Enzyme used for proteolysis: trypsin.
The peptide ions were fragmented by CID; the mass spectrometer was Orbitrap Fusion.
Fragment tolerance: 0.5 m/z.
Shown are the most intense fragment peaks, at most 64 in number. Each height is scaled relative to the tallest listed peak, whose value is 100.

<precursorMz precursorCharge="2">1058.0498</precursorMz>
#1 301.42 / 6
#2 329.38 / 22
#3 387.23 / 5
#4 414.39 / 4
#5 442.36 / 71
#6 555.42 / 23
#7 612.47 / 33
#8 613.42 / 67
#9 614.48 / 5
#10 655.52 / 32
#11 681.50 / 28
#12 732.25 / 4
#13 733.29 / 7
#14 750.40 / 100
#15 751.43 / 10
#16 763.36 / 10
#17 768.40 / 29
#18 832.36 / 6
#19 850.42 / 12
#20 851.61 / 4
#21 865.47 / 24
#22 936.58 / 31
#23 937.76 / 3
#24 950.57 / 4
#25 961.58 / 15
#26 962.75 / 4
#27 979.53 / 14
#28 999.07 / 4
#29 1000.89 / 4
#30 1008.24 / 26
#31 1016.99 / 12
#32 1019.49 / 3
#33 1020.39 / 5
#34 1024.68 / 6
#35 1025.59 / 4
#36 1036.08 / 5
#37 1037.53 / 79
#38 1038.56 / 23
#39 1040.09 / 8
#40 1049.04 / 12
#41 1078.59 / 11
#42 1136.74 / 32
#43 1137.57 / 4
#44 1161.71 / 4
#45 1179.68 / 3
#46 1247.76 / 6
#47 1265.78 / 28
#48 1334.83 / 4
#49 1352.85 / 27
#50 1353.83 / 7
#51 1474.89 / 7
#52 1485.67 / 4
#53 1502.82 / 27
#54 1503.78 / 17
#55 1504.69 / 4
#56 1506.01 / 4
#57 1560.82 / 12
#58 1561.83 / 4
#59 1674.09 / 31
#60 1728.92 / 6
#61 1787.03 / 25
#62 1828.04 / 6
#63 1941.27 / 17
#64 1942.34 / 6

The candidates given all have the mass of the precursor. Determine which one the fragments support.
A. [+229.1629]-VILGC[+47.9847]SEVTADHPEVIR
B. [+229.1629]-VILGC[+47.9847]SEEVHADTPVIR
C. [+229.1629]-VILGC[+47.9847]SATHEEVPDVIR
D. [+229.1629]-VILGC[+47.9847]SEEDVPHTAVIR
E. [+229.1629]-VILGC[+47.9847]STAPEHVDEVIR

Selected: A, [+229.1629]-VILGC[+47.9847]SEVTADHPEVIR.

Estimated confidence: good
Explained peaks:
  750.40 y6+
  1037.53 y9+
  442.36 b2+
  613.42 y5+
  612.47 b4+
  1136.74 y10+
  1674.09 y15+
  936.58 y8+
  1265.78 y11+
  1352.85 y12+
  1502.82 b12+
  1787.03 y16+
  865.47 y7+
  555.42 b3+
  1038.56 y9+ isotope
  329.38 b1+
  1941.27 b16+
  961.58 b7-H2O+
  979.53 b7+
  1560.82 y14+
  1049.04 parent-H2O++
  850.42 b6+
  1078.59 b8+
  751.43 y6+ isotope
  763.36 b5+
  1353.83 y12+ isotope
  1474.89 a12+
  1728.92 b14+
  832.36 b6-H2O+
  1828.04 b15+
  1942.34 b16+ isotope
  301.42 a1+
  1247.76 y11-H2O+
  387.23 y3+
  614.48 y5+ isotope
  1561.83 y14+ isotope
  1334.83 y12-H2O+
  1137.57 y10+ isotope
  962.75 b7-H2O+ isotope
  851.61 b6+ isotope
  414.39 a2+
  1161.71 b9-H2O+
  1485.67 y13-H2O+
  1019.49 y9-H2O+
  1179.68 b9+
  937.76 y8+ isotope